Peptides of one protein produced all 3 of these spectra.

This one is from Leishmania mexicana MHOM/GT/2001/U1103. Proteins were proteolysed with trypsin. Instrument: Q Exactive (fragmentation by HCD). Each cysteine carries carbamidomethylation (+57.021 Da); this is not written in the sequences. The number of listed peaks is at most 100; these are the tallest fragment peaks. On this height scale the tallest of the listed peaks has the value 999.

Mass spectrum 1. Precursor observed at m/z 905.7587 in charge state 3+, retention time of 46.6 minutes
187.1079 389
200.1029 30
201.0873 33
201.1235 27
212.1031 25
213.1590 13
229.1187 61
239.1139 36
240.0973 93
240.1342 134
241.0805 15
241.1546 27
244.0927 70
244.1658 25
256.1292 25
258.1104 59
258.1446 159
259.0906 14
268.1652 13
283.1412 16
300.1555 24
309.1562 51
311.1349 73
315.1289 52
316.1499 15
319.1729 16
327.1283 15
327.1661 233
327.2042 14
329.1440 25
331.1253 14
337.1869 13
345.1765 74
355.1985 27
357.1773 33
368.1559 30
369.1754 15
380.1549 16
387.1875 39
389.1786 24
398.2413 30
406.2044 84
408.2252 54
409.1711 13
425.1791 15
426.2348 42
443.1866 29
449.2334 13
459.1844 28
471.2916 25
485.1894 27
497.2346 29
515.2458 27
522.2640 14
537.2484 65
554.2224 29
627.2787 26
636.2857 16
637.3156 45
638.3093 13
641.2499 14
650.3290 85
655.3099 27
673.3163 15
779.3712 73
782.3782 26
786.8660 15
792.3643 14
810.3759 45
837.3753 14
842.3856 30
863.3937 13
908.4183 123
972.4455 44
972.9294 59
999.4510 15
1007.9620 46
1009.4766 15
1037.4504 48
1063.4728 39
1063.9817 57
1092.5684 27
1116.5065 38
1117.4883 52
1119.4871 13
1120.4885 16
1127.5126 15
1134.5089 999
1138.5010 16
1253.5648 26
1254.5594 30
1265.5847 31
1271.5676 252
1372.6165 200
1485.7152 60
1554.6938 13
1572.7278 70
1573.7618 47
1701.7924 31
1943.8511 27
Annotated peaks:
y3 319.1729
y4 406.2044
y5 537.2484
y6 650.3290
y7 779.3712
y8 908.4183
y9 1037.4504
y10 1134.5089
y11 1271.5676
y11^2+ 636.2857
y12 1372.6165
y13 1485.7152
y14 1572.7278
y14^2+ 786.8660
y18^2+ 972.4455
y19^2+ 1007.9620
b2 187.1079
b3 258.1446
b4 345.1765
y4-NH3 389.1786
y10-H2O 1116.5065
y10-NH3 1117.4883
y11-H2O 1253.5648
y11-H2O^2+ 627.2787
y15-NH3^2+ 842.3856
y19-NH3^2+ 999.4510
y20-NH3^2+ 1063.4728
y21-H2O^2+ 1127.5126
b3-H2O 240.1342
b4-H2O 327.1661
b5-H2O 426.2348
b16-H2O^2+ 782.3782
int(QA) 200.1029
int(SL) 201.1235
int(VE) 229.1187
int(TH) 239.1139
int(EQ-H2O) 240.0973
int(EE-H2O) 241.0805
int(DQ) 244.0927
int(EQ) 258.1104
int(EE) 259.0906
int(EQA-H2O) 311.1349
int(ADQ) 315.1289
int(SVE) 316.1499
int(EQA) 329.1440
int(DQS) 331.1253
int(VEQ) 357.1773
int(ASVE) 387.1875
int(PEEE) 485.1894
y20-NH3^2+ isotope 1063.9817
y11-H2O isotope 1254.5594
Candidate: SVASVEQAGADQSLTHPEEELMSGSR - 99%

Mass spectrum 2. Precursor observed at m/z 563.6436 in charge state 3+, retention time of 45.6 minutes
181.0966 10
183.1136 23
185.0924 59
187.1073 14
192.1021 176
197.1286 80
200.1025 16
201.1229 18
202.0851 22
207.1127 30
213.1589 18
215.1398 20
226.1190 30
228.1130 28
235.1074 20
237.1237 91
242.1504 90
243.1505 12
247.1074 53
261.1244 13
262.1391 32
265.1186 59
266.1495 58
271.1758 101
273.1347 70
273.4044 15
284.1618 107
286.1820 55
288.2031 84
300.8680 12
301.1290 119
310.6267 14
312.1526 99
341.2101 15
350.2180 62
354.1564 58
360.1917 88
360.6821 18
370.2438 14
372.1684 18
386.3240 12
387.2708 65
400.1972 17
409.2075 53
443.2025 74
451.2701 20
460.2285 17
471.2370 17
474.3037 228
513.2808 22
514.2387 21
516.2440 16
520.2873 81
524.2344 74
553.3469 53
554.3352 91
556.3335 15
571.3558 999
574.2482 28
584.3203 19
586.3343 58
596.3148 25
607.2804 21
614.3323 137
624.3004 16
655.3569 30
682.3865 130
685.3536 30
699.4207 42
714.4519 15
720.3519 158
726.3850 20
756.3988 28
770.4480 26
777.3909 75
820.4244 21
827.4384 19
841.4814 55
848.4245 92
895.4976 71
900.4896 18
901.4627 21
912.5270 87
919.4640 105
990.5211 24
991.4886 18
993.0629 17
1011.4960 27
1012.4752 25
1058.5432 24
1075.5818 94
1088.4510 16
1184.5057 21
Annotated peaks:
y2 288.2031
y3 387.2708
y4 474.3037
y5 571.3558
y5^2+ 286.1820
y6 699.4207
y6^2+ 350.2180
y7 770.4480
y8 841.4814
y9 912.5270
y10 1075.5818
b2 265.1186
b5 614.3323
b6 777.3909
b7 848.4245
b8 919.4640
b8^2+ 460.2285
b9 990.5211
y2-NH3 271.1758
y3-NH3 370.2438
y5-H2O 553.3469
y5-NH3 554.3352
y6-NH3 682.3865
y6-H2O^2+ 341.2101
y9-NH3 895.4976
y10-NH3 1058.5432
b2-H2O 247.1074
b3-H2O 360.1917
b5-H2O 596.3148
b8-H2O 901.4627
a2 237.1237
a5 586.3343
int(PS) 185.0924
int(SV) 187.1073
int(TL-H2O) 197.1286
int(AQ) 200.1025
int(YA-CO) 207.1127
int(LV) 213.1589
int(TL) 215.1398
int(QP) 226.1190
int(YA) 235.1074
int(PSV-H2O) 266.1495
int(HY-CO) 273.1347
int(PSV) 284.1618
int(HY) 301.1290
int(HYA) 372.1684
int(VHY) 400.1972
int(HYAA) 443.2025
int(VHYA) 471.2370
int(LVHY) 513.2808
Candidate: YTLVHYAAAQPSVLR - 99%
Apparently also in the isolation window: IGAYPVDFDK/2 at m/z 562.79, with b3 242.1504, y2 262.1391, y3 409.2075, y4 524.2344, y6 720.3519

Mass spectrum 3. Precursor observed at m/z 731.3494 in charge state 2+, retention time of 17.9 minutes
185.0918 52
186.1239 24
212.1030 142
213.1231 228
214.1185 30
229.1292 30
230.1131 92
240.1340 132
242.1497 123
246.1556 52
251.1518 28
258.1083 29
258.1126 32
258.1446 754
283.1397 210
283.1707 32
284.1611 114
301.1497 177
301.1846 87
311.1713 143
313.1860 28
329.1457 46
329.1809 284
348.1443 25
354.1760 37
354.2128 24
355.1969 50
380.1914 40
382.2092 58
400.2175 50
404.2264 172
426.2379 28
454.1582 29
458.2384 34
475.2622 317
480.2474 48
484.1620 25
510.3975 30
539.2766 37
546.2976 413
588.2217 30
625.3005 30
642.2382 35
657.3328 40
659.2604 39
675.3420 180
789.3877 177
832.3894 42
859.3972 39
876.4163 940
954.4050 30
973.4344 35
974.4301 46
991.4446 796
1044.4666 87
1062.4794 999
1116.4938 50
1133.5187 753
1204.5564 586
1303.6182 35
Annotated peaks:
y2 246.1556
y4 404.2264
y5 475.2622
y6 546.2976
y7 675.3420
y8 789.3877
y9 876.4163
y10 991.4446
y11 1062.4794
y12 1133.5187
y13 1204.5564
y14 1303.6182
b3 258.1446
b4 329.1809
b5 400.2175
y2-NH3 229.1292
y5-NH3 458.2384
y7-H2O 657.3328
y9-NH3 859.3972
y10-H2O 973.4344
y11-H2O 1044.4666
y12-NH3 1116.4938
b3-H2O 240.1340
b4-H2O 311.1713
b5-H2O 382.2092
a4 301.1846
int(AGT-H2O) 212.1030
int(AAA) 214.1185
int(AGT) 230.1131
int(AVA) 242.1497
int(AAD) 258.1083
int(AAGT) 301.1497
int(AVAA) 313.1860
int(AAAD) 329.1457
Candidate: SAVAAADSNEAAGTAR - 99%

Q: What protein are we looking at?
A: Ankyrin repeat protein (LMXM_05_0640, E9AKH0).